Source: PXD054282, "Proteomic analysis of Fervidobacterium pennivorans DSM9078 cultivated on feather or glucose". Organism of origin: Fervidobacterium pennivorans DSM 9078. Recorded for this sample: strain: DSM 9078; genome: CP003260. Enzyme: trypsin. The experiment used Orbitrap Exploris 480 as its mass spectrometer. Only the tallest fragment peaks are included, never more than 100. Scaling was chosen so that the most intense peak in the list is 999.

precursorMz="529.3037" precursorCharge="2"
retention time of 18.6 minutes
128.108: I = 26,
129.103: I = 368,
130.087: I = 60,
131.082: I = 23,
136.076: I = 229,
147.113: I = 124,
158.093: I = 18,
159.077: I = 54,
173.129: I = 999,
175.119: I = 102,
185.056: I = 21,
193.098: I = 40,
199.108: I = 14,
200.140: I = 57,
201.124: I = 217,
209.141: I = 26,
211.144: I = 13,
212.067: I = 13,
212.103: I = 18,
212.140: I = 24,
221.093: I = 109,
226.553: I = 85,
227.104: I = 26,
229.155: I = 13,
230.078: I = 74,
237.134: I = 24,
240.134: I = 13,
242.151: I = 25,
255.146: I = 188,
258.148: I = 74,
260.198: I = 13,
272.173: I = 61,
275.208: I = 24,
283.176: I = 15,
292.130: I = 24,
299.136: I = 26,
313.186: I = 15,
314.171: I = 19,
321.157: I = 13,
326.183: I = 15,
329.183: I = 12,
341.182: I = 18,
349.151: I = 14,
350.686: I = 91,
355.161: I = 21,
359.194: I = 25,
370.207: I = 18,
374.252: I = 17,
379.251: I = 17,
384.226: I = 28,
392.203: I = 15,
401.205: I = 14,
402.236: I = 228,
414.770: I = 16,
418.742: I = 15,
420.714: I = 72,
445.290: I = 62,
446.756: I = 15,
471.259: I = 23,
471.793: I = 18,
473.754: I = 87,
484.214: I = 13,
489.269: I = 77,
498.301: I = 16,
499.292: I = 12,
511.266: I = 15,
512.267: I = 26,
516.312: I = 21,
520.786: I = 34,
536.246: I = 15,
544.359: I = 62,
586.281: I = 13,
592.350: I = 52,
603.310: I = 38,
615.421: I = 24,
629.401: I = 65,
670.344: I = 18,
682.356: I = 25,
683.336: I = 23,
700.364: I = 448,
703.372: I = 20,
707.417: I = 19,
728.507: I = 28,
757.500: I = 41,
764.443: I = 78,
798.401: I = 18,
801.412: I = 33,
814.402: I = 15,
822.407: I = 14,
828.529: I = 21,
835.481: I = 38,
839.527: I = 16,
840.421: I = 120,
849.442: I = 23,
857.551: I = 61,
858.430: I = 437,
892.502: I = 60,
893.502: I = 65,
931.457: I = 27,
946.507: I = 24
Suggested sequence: DNAKLQQIK [probable]
Modified residues: none
Mass error: +0.1 ppm
From protein: PpiC domain-containing protein (Ferpe_1476, H9UDF2)
Organism: Fervidobacterium pennivorans
Observed mass: 1056.593 Da
Residues the ladder does not order: none
Fragment ions: y1-H2O 129.103, y1 147.113, b2 230.078, y5 629.401, y1-NH3 130.087, y6 757.500, p-NH3 2+ 520.786, y4 516.312, y7 828.529, b6 670.344, y8 2+ 471.793, b7 798.401, y6 2+ 379.251, y7 2+ 414.770, y2 260.198, b2-H2O 212.067, y4-NH3 499.292
Probably co-isolated: YGAGYVAAKR, 2+, precursor 528.29. Ions: y1 175.119, b2 221.093, b3 292.130, b4 349.151, y3 374.252, y4 445.290, y5 544.359, y6 707.417, y7 764.443, y8 835.481, y9 892.502